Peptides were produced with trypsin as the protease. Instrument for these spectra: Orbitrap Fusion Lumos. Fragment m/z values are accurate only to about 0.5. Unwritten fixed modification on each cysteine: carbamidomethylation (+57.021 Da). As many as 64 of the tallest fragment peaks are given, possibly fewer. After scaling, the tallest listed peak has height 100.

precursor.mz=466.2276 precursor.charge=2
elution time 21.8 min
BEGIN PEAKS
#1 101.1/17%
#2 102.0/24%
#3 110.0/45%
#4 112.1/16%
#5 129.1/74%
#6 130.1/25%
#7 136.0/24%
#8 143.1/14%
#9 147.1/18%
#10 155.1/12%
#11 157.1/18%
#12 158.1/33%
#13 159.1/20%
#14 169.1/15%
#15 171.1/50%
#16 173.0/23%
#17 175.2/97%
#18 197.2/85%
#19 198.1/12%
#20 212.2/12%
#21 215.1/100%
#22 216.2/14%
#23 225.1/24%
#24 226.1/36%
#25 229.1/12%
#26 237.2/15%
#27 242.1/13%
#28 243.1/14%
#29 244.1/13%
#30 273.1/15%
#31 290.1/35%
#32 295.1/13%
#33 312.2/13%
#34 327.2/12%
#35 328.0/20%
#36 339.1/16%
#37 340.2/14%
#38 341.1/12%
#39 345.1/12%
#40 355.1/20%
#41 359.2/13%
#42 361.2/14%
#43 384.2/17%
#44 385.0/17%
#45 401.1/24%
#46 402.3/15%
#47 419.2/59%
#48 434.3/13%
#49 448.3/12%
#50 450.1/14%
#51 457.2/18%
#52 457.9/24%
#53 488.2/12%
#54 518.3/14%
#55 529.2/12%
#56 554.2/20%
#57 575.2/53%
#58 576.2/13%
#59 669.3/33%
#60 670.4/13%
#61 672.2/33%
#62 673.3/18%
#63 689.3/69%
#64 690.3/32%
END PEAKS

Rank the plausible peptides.
EINGVEDR (0.99)

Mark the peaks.
215.1 is a2+, 175.2 is y1+, 689.3 is y6+, 419.2 is y3+, 575.2 is y5+, 290.1 is y2+, 690.3 is y6+ isotope, 102.0 is a1+, 225.1 is b2-H2O+, 457.2 is prec-H2O++, 157.1 is y1-H2O+, 339.1 is b3-H2O+, 273.1 is y2-NH3+, 243.1 is b2+, 518.3 is y4+, 576.2 is y5+ isotope

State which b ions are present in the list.
b2.

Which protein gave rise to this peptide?
Chromosomal replication initiator protein DnaA (dnaA, Q8XBZ3), residues 274 to 281.

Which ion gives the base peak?
The signal at m/z 215.1 is annotated a2+: the first 2 residues (EI), charge 1+, minus CO.

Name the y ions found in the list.
y1, y2, y3, y4, y5 and y6.